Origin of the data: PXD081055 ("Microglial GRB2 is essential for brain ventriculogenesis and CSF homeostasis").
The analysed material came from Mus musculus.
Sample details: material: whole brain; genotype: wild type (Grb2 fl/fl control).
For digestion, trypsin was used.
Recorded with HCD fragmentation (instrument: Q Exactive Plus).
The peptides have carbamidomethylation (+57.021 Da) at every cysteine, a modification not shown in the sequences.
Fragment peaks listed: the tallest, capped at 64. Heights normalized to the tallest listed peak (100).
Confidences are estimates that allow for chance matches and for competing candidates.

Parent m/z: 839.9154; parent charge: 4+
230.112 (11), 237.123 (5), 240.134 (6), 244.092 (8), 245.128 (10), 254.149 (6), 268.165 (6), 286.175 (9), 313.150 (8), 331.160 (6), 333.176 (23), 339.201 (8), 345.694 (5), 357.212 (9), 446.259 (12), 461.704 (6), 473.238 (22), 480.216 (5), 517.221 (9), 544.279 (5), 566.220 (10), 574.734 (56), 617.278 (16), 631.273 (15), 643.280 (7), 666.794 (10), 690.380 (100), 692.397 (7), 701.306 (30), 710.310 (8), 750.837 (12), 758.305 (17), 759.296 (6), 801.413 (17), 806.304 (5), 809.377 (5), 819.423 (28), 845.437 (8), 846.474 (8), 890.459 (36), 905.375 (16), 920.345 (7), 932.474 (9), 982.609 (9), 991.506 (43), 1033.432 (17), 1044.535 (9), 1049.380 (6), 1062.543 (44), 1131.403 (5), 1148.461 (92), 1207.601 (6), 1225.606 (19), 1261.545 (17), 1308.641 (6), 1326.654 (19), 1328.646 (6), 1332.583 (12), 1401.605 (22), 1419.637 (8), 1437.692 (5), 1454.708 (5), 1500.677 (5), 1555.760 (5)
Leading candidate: VENHYDFQDIASVVALTQTYATAEPFIDAK (high, 99%)
Elemental formula: C152H226N36O50; Monoisotopic mass: 3355.6249 Da; Error: +2.3 ppm; Bond coverage: 21 of 29; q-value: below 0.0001; Protein match: Synapsin-2 (Syn2, Q64332); Position in protein: 283-312; Order not shown by the fragments: V1-H4, A15-L16, P25-F26, D28-K30
Labelled peaks: 690.380 (y6); 1148.461 (b9); 574.734 (b9++); 1062.543 (y10); 991.506 (y9); 890.459 (y8); 701.306 (b12-H2O++); 819.423 (y7); 333.176 (y3); 1401.605 (b12-H2O); 473.238 (internal PFID); 1225.606 (y11); 1326.654 (y12); 758.305 (b6); 1033.432 (b8); 1261.545 (b10); 801.413 (y7-H2O); 905.375 (b7); 631.273 (b10++); 750.837 (b13-H2O++); 1332.583 (b11); 446.259 (y4); 230.112 (internal TQ); 666.794 (b11++); 245.128 (internal PF); 566.220 (b9-NH3++); 357.212 (internal ASVV); 1044.535 (y10-H2O); 286.175 (internal SVV); 517.221 (b8++); 710.310 (b12++); 313.150 (internal TQT-H2O); 244.092 (internal EN); 643.280 (b5); 1207.601 (y11-H2O); 1308.641 (y12-H2O); 268.165 (internal SVV-H2O); 331.160 (internal TQT); 809.377 (b14++); 1555.760 (y14); 480.216 (b4); 1500.677 (b13-H2O); 544.279 (internal PFIDA); 1437.692 (y13-NH3); 1454.708 (y13); 345.694 (y6++)